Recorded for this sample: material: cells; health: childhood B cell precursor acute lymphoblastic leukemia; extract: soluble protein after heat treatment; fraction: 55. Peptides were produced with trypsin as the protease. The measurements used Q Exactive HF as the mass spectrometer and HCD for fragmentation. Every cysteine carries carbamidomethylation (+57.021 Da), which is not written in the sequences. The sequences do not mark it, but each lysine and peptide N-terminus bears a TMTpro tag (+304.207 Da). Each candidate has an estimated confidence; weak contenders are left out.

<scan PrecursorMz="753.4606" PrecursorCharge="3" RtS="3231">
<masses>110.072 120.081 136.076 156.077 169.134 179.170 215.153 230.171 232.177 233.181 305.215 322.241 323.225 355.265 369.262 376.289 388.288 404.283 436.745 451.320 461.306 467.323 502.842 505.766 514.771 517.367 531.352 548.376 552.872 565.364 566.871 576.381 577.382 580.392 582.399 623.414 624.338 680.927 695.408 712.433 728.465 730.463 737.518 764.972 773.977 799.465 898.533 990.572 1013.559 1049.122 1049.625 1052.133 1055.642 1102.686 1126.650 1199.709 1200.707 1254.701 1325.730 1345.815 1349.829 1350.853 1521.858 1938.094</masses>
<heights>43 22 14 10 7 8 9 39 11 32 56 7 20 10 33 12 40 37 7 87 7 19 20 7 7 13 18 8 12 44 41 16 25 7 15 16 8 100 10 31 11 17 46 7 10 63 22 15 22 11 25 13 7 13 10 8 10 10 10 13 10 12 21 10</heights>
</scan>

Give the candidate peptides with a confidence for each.
KPVAGALDVSFNK - 0.99

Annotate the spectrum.
120.081 is immonium F, 305.215 is whole tag, 369.262 is b1++, 451.320 is y1, 467.323 is b3++, 502.842 is b4++, 531.352 is b5++, 565.364 is y2, 566.871 is b6++, 623.414 is b7++, 680.927 is b8++, 695.408 is y3-NH3, 712.433 is y3, 730.463 is b9++, 737.518 is b1, 764.972 is b10-H2O++, 773.977 is b10++, 799.465 is y4, 898.533 is y5, 1013.559 is y6, 1126.650 is y7, 1254.701 is y9, 1325.730 is y10, 1521.858 is y12

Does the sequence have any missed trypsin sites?
None.

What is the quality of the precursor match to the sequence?
Error in ppm: -0.7 (calculated m/z 753.4611).

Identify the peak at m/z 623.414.
m/z 623.414 = b7++; the first 7 residues (KPVAGAL), charge 2+.